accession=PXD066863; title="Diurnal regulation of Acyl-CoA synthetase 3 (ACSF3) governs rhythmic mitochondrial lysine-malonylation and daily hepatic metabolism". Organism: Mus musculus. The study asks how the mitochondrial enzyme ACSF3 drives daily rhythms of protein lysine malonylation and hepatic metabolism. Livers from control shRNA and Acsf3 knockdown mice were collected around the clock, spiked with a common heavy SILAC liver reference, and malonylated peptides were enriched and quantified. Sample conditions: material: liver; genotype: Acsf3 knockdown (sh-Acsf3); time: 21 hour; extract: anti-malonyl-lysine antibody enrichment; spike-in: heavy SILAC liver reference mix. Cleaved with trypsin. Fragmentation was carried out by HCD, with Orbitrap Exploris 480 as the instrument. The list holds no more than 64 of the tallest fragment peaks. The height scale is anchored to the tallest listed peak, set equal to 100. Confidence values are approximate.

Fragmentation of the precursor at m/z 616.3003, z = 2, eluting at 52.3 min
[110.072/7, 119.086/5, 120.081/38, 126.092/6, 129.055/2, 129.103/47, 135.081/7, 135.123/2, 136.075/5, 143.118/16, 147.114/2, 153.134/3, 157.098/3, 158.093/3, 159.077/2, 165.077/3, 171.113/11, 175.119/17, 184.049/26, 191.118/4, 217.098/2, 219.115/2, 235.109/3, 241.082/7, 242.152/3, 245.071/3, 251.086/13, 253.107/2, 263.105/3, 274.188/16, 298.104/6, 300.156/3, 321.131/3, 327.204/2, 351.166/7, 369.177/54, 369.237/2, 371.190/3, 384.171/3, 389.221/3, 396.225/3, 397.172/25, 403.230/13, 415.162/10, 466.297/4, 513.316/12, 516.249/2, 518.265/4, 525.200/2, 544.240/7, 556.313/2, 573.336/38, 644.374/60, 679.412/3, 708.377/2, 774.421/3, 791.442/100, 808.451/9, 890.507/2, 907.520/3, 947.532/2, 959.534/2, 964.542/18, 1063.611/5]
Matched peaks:
imm(F) 120.081
y1-17 158.093
y1 175.119
b2 241.082
y2 274.188
b3 298.104
a4 369.177
b4 397.172
y3 403.230
a5 516.249
b5 544.240
First choice: [Gln->pyro-Glu]-QEGVFAK[Malonyl]EVR
How sure: confident, 99%
Other possibilities: n/a
Modified residues: cyclisation to pyroglutamate on the N-terminus and malonylation on K7; Explained intensity: 28%; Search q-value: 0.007; Source protein: Fatty acid synthase (Fasn, P19096); Residues: 667-676; Species: Mus musculus; Stretches of unproven order: Q1-E2, A6-K7